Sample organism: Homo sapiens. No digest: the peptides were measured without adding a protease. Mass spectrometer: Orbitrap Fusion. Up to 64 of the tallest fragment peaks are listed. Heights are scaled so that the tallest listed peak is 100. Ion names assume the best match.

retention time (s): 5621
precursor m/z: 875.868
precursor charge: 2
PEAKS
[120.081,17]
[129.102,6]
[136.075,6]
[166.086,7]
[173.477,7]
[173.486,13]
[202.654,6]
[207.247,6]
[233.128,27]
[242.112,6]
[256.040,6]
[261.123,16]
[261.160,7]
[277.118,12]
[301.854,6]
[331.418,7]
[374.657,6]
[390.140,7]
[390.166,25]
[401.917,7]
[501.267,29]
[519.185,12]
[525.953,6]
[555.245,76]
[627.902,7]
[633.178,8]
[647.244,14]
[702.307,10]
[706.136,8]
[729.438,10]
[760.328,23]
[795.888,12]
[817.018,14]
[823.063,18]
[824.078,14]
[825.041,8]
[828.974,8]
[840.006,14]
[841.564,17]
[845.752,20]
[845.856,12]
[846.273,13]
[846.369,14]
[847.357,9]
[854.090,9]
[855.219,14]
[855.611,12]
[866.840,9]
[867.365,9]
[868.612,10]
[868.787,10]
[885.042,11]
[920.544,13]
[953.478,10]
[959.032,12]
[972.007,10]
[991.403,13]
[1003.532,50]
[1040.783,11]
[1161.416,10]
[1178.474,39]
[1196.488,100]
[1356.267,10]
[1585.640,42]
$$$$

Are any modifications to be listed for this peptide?
Yes, it is modified: oxidation on M1.

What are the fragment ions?
120.08 is immonium F; 136.08 is immonium Y; 166.09 is y1; 233.13 is int(PY-28); 261.12 is int(PY); 277.12 is y2-18; 390.14 is b3; 390.17 is int(PYE); 519.19 is b4; 555.25 is y4; 647.24 is b5; 702.31 is y5; 760.33 is b6; 847.36 is b7; 991.40 is y8; 1178.47 is b10-18; 1196.49 is b10; 1585.64 is b13

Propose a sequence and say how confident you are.
M(ox)QNEQLSDSFPYEF
How sure: 0.99

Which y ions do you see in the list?
y1, y4, y5 and y8.

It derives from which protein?
Proto-oncogene c-Rel (REL, Q04864), residues 603 to 616.

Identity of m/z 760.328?
The m/z 760.328 peak is b6, meaning the first 6 residues (MQNEQL), charge 1+.

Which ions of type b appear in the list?
b3, b4, b5, b6, b7, b10 and b13.